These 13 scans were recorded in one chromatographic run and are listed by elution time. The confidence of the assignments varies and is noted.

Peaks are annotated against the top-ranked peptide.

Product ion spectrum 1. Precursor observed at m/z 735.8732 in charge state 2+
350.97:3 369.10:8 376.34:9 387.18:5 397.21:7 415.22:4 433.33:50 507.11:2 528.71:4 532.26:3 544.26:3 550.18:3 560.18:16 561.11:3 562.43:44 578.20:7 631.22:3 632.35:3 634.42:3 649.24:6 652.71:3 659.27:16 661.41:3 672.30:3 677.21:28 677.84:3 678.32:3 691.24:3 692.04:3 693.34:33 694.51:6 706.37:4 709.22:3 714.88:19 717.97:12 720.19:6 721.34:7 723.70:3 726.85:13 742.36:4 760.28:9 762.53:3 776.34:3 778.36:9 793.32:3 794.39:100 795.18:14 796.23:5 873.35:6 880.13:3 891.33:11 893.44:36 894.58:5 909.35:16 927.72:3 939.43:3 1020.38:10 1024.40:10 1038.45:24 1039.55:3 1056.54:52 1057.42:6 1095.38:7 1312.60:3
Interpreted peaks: 376.34 -> y1; 433.33 -> y2; 562.43 -> y3; 693.34 -> y4; 794.39 -> y5; 893.44 -> y6; 1056.54 -> y7; 578.20 -> b5; 677.21 -> b6; 778.36 -> b7; 909.35 -> b8; 1038.45 -> b9; 1095.38 -> b10; 544.26 -> y3-H2O; 776.34 -> y5-H2O; 397.21 -> b4-H2O; 560.18 -> b5-H2O; 659.27 -> b6-H2O; 760.28 -> b7-H2O; 891.33 -> b8-H2O; 1020.38 -> b9-H2O; 387.18 -> a4; 550.18 -> a5; 726.85 -> p-H2O++; 561.11 -> b5-H2O iso1; 694.51 -> y4 iso1; 894.58 -> y6 iso1; 1057.42 -> y7 iso1
Best candidate: EDGIYVTMEGK[TMT6plex]
ID confidence: almost certain
Modifications: a TMT 6/10/11-plex tag on K11; Theoretical neutral mass: 1469.7275 Da; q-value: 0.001; Source protein: Dihydrolipoyl dehydrogenase (lpdA, P0A9P2); Residues whose order the peaks leave open: E1-I4

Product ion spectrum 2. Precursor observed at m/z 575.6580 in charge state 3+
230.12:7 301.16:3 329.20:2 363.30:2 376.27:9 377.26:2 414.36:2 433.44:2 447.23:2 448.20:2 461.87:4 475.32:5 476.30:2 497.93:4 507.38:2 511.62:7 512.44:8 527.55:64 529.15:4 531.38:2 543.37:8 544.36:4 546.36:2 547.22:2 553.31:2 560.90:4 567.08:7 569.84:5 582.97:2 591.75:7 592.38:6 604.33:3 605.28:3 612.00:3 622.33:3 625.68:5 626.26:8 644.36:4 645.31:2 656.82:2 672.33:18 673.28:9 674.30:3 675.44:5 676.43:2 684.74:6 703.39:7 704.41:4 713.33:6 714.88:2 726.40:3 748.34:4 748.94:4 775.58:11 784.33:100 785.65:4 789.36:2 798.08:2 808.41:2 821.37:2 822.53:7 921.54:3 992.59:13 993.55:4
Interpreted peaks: 376.27 -> y1; 475.32 -> y2; 604.33 -> y3; 703.39 -> y4; 527.55 -> y8++; 591.75 -> y9++; 301.16 -> b1; 543.37 -> b3; 672.33 -> b4; 626.26 -> b10++; 675.44 -> b11++; 377.26 -> y1 iso1; 673.28 -> b4 iso1; 704.41 -> y4 iso1
Best candidate: [TMT6plex]-ALEEAGAEVEVK[TMT6plex] with a sodium ion in place of a proton (+21.982 Da) (unlocalised)
ID confidence: highly likely
Source protein: Large ribosomal subunit protein bL12 (rplL, P0A7K4)

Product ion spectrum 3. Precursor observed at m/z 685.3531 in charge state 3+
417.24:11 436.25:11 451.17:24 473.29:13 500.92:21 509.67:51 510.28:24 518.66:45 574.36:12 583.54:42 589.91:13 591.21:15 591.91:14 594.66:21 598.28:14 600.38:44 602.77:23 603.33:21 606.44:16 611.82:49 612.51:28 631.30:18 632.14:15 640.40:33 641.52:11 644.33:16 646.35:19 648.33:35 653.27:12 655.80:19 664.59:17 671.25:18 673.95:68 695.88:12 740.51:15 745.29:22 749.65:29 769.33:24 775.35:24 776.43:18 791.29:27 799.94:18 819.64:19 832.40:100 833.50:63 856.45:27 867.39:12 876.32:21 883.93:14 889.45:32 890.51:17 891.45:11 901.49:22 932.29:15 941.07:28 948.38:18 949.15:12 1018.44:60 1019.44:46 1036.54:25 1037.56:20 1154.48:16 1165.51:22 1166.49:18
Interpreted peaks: 417.24 -> y3; 646.35 -> y5; 775.35 -> y6; 832.40 -> y7; 1018.44 -> y8; 509.67 -> y8++; 1165.51 -> y9; 583.54 -> y9++; 574.36 -> b3; 889.45 -> b6; 1036.54 -> b7; 518.66 -> b7++; 611.82 -> b8++; 769.33 -> b11++; 819.64 -> b12++; 833.50 -> y7 iso1; 890.51 -> b6 iso1; 1019.44 -> y8 iso1; 1037.56 -> b7 iso1; 1166.49 -> y9 iso1
Best candidate: TDK[TMT6plex]DSLFWGEQTIER
ID confidence: almost certain
Modifications: a TMT 6/10/11-plex tag on K3; Theoretical neutral mass: 2053.0319 Da; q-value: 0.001; Source protein: Uncharacterized protein YccJ (yccJ, P0AB16); Residues whose order the peaks leave open: T1-K3, D4-L6, I13-R15

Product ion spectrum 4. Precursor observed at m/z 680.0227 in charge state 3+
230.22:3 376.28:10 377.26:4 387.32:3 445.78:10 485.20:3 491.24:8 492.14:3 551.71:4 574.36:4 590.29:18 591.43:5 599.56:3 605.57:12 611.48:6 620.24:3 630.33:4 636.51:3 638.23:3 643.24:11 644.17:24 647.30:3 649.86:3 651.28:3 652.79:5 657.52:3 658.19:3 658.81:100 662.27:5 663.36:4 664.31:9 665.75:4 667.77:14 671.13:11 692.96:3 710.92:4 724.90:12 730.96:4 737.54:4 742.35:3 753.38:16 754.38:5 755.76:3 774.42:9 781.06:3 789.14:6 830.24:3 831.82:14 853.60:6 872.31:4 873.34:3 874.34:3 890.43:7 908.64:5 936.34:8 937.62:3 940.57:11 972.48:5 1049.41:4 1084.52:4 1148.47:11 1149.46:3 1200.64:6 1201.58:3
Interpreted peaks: 376.28 -> y1; 491.24 -> y2; 590.29 -> y3; 753.38 -> y4; 890.43 -> y5; 445.78 -> y5++; 551.71 -> y7++; 936.34 -> b6; 1049.41 -> b7; 1148.47 -> b8; 643.24 -> b9++; 724.90 -> b10++; 774.42 -> b11++; 972.48 -> y6-NH3; 662.27 -> a4; 831.82 -> b12++ or y12++; 492.14 -> y2 iso1; 591.43 -> y3 iso1; 754.38 -> y4 iso1; 1149.46 -> b8 iso1
Best candidate: [TMT6plex]-M[Oxidation]PESMDIVHYVDK[TMT6plex]
ID confidence: about even
Alternatives: [TMT6plex]-MPESM[Oxidation]DIVHYVDK[TMT6plex], about even
Source protein: Glutaredoxin 2 (grxB, P0AC61)

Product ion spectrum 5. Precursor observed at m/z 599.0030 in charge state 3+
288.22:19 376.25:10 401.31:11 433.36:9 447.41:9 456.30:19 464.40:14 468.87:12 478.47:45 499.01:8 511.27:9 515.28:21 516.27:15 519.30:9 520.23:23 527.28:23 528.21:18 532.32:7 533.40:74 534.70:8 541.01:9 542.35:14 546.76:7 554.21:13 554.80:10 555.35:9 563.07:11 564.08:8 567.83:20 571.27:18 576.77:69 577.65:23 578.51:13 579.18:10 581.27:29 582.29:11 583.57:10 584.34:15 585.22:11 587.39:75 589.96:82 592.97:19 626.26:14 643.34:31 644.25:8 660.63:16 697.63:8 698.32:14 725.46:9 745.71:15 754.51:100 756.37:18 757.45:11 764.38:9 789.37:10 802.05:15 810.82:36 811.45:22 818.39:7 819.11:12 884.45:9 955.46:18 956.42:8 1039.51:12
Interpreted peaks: 288.22 -> y2; 401.31 -> y3; 515.28 -> y4; 643.34 -> y5; 756.37 -> y6; 884.45 -> y7; 527.28 -> b3; 725.46 -> b5; 1039.51 -> b8; 520.23 -> b8++; 576.77 -> b9++; 698.32 -> b11++; 754.51 -> b12++; 810.82 -> b13++; 499.01 -> y8-NH3++; 764.38 -> b6-H2O; 511.27 -> b8-H2O++; 802.05 -> b13-H2O++; 456.30 -> b2 or b7++; 644.25 -> y5 iso1
Best candidate: [TMT6plex]-EPAPTGEQLQNILR
ID confidence: highly likely
Modifications: a TMT 6/10/11-plex tag on the N-terminus; Theoretical neutral mass: 1793.9839 Da; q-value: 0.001; Source protein: Putative NAD(P)H nitroreductase YdjA (ydjA, P0ACY2); Residues whose order the peaks leave open: E1-A3, P4-T5, G6-E7

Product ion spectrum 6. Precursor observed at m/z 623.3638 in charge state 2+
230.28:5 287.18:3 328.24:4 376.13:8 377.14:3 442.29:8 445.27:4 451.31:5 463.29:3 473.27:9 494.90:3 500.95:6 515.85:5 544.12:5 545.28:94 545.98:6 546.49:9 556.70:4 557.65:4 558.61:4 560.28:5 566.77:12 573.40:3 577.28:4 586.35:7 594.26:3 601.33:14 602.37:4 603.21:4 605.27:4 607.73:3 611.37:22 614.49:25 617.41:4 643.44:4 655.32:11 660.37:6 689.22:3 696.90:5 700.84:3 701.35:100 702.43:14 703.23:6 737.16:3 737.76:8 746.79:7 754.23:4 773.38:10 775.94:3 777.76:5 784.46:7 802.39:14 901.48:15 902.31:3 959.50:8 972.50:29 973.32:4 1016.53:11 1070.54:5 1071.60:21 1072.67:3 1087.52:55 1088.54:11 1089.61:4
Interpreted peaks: 545.28 -> y5; 660.37 -> y6; 773.38 -> y7; 959.50 -> y8; 287.18 -> b1; 473.27 -> b2; 586.35 -> b3; 701.35 -> b4; 802.39 -> b5; 901.48 -> b6; 972.50 -> b7; 1071.60 -> b8; 328.24 -> y3-NH3; 784.46 -> b5-H2O; 445.27 -> a2; 614.49 -> p-H2O++; 702.43 -> b4 iso1; 902.31 -> b6 iso1; 973.32 -> b7 iso1; 1072.67 -> b8 iso1
Best candidate: [TMT6plex]-GWLDTVAVR
ID confidence: almost certain
Modifications: a TMT 6/10/11-plex tag on the N-terminus; Theoretical neutral mass: 1244.7080 Da; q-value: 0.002; Source protein: Adenylosuccinate synthetase (purA, P0A7D6); Residues whose order the peaks leave open: none

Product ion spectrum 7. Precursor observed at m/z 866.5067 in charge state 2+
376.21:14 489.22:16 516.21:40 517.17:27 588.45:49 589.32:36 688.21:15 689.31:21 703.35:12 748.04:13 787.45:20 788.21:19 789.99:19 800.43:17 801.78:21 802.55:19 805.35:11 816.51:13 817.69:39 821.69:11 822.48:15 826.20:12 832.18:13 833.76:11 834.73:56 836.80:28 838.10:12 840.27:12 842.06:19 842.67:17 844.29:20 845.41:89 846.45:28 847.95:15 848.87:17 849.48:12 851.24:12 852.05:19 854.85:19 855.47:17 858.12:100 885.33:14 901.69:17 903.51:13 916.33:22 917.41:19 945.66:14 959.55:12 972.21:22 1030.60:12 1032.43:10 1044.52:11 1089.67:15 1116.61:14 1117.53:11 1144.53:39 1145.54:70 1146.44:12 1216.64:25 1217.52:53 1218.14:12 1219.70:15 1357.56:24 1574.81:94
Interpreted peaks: 376.21 -> y1; 489.22 -> y2; 588.45 -> y3; 703.35 -> y4; 816.51 -> y5; 945.66 -> y6; 1044.52 -> y7; 1216.64 -> y9; 516.21 -> b3; 688.21 -> b5; 787.45 -> b6; 916.33 -> b7; 1144.53 -> b9
Best candidate: [TMT6plex]-NGDTAVELDVLK[TMT6plex]
ID confidence: almost certain
Modifications: a TMT 6/10/11-plex tag on the N-terminus and a TMT 6/10/11-plex tag on K12; Theoretical neutral mass: 1730.9820 Da; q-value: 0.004; Source protein: Citrate synthase (gltA, P0ABH7); Residues whose order the peaks leave open: N1-D3, T4-A5

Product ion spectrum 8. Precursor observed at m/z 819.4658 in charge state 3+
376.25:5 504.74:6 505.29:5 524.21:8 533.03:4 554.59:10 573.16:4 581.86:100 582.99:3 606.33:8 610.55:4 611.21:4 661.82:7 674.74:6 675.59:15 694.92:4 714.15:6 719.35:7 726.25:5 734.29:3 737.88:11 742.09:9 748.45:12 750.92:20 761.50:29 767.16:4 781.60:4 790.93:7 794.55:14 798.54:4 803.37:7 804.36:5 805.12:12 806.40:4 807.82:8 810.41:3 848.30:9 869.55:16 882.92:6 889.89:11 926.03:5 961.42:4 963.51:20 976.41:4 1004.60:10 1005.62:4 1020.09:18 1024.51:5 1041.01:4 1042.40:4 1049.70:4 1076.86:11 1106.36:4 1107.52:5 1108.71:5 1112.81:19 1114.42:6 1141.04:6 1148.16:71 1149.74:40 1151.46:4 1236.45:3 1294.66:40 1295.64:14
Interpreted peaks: 376.25 -> y1; 505.29 -> y2; 606.33 -> y3; 719.35 -> y4; 848.30 -> y5; 961.42 -> y6; 1108.71 -> y7; 554.59 -> y7++; 1294.66 -> y9; 581.86 -> b6++; 674.74 -> b8++; 748.45 -> b9++; 805.12 -> b10++; 869.55 -> b11++; 926.03 -> b12++; 976.41 -> b13++; 1041.01 -> b14++; 1295.64 -> y9 iso1
Best candidate: [TMT6plex]-NQAFK[TMT6plex]N[Deamidated]GEFIEITEK[TMT6plex]
ID confidence: almost certain
Modifications: a TMT 6/10/11-plex tag on the N-terminus, a TMT 6/10/11-plex tag on K5, deamidation on N6 and a TMT 6/10/11-plex tag on K15; Theoretical neutral mass: 2455.3567 Da; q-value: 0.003; Source protein: Alkyl hydroperoxide reductase C (ahpC, P0AE10); Residues whose order the peaks leave open: N1-N6, G7-E8

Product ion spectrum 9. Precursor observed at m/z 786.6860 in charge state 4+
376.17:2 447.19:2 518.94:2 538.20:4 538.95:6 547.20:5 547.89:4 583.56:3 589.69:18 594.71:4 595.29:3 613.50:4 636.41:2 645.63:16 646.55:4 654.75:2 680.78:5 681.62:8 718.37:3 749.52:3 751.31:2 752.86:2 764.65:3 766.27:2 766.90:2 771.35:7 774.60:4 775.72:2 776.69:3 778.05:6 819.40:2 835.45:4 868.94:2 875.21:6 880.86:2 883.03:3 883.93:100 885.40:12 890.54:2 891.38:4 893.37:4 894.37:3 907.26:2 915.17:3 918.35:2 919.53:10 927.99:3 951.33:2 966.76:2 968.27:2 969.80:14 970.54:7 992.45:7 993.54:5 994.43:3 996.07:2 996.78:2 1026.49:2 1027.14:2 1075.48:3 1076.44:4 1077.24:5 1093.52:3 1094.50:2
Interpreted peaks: 778.05 -> y12++; 883.93 -> y14++; 589.69 -> y14+++; 969.80 -> y16++; 636.41 -> b3; 992.45 -> b6; 1093.52 -> b7; 993.54 -> b6 iso1; 1094.50 -> b7 iso1
Best candidate: [TMT6plex]-MFQQEVTITAPNGLHTRPAAQ[Deamidated]FVK[TMT6plex]
ID confidence: more likely than not
Alternatives: [TMT6plex]-MFQQEVTITAPN[Deamidated]GLHTRPAAQFVK[TMT6plex], less likely
Source protein: Phosphocarrier protein HPr (ptsH, P0AA06)

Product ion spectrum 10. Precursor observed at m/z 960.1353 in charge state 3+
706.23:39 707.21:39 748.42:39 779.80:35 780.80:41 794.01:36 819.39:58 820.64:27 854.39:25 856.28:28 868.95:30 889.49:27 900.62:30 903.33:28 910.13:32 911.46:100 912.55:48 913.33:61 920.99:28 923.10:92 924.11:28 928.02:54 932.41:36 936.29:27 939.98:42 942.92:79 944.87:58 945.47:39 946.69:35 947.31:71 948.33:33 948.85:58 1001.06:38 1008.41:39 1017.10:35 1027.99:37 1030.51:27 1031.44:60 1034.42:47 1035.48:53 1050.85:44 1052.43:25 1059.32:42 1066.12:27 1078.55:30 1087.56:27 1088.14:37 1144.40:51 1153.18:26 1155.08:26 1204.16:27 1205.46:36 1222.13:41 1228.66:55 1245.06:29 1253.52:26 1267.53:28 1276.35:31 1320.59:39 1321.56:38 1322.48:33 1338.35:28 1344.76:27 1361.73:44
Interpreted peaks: 706.23 -> y6; 819.39 -> y7; 947.31 -> y8; 1034.42 -> y9; 779.80 -> y14++; 1066.12 -> y18++; 748.42 -> b5; 911.46 -> b6; 1320.59 -> b9; 854.39 -> b13++; 923.10 -> b14++; 1030.51 -> b16++ or a7; 912.55 -> b6 iso1; 948.33 -> y8 iso1; 1321.56 -> b9 iso1
Best candidate: [TMT6plex]-VAFSNYFFDTTQGHSQINGC[Carbamidomethyl]TVR
ID confidence: highly likely
Modifications: a TMT 6/10/11-plex tag on the N-terminus and carbamidomethylation on C20; Theoretical neutral mass: 2877.3707 Da; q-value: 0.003; Source protein: Tryptophanase (tnaA, Q8XB34); Residues whose order the peaks leave open: V1-N5, F7-D9, T10-G13, N18-R23

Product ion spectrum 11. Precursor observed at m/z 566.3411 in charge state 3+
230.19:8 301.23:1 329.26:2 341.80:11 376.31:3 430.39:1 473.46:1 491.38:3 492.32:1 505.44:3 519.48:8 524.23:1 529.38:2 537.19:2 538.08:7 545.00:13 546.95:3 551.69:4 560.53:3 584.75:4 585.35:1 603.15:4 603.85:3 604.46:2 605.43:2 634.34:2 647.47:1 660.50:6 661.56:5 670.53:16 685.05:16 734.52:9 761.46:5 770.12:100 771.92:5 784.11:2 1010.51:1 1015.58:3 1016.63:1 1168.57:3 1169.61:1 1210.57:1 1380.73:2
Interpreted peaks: 376.31 -> y1; 660.50 -> y4; 1168.57 -> y8; 584.75 -> y8++; 685.05 -> y10++; 329.26 -> b1; 529.38 -> b3; 519.48 -> b7++; 560.53 -> p-H2O+++; 1169.61 -> y8 iso1
Best candidate: [TMT6plex]-VTVPLFEGVQK[TMT6plex] and a sodium ion in place of a proton (+21.982 Da), position not fixed by the fragments
ID confidence: about even

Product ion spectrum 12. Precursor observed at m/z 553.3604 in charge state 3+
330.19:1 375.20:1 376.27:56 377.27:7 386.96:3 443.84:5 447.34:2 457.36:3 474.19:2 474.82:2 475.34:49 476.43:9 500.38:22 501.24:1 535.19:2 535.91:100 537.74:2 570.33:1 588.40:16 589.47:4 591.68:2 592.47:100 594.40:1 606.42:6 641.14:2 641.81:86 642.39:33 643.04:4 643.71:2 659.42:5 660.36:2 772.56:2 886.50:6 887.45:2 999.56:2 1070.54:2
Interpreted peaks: 376.27 -> y1; 475.34 -> y2; 588.40 -> y3; 659.42 -> y4; 772.56 -> y5; 386.96 -> y5++; 886.50 -> b6; 443.84 -> b6++; 999.56 -> b7; 500.38 -> b7++; 1070.54 -> b8; 535.91 -> b8++; 592.47 -> b9++; 641.81 -> b10++; 457.36 -> y2-H2O; 377.27 -> y1 iso1; 476.43 -> y2 iso1; 589.47 -> y3 iso1; 660.36 -> y4 iso1; 887.45 -> b6 iso1
Best candidate: [TMT6plex]-VTDELVIALVK[TMT6plex]
ID confidence: almost certain
Modifications: a TMT 6/10/11-plex tag on the N-terminus and a TMT 6/10/11-plex tag on K11; Theoretical neutral mass: 1657.0432 Da; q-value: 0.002; Source protein: Adenylate kinase (adk, P69442); Residues whose order the peaks leave open: V1-V6

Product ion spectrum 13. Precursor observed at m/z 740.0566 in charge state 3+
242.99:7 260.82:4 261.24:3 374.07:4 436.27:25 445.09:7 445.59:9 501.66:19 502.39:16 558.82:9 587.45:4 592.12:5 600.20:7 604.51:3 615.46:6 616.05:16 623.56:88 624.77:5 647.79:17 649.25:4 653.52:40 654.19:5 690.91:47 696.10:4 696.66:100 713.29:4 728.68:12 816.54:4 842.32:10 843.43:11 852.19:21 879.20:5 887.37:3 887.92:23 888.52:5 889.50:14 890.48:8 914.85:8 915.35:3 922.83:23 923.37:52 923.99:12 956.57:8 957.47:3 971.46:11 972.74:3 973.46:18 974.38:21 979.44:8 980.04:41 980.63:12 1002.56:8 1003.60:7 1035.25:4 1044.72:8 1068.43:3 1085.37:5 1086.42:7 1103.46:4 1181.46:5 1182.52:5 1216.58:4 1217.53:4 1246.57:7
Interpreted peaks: 261.24 -> y2; 587.45 -> y6; 973.46 -> y10; 1216.58 -> y12; 889.50 -> b7; 1002.56 -> b8; 558.82 -> b9++; 623.56 -> b10++; 816.54 -> b14++; 852.19 -> b15++; 887.92 -> b16++; 923.37 -> b17++; 979.44 -> b18++; 890.48 -> b7 iso1
Best candidate: [TMT6plex]-DTLTASALNEPSAMAAALEL
ID confidence: highly likely
Modifications: a TMT 6/10/11-plex tag on the N-terminus; Theoretical neutral mass: 2217.1402 Da; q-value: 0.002; Source protein: Malonyl CoA-acyl carrier protein transacylase (fabD, Q8X8I7); Residues whose order the peaks leave open: D1-A7, P11-M14, E19-L20

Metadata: The specimen is from Escherichia coli. DH5-alpha E. coli grown in LB, lysed, trypsin-digested, TMT-labelled and multiplexed with varying carrier proteome and BSA; analysed on Orbitrap Fusion by data-dependent MS2 or SPS-MS3 with real-time search. Recorded for this sample: strain: DH5-alpha; material: cell lysate digest; medium: LB broth. For digestion, trypsin was used. Instrument and fragmentation method: Orbitrap Fusion, CID. Fragment tolerance: 0.5 m/z.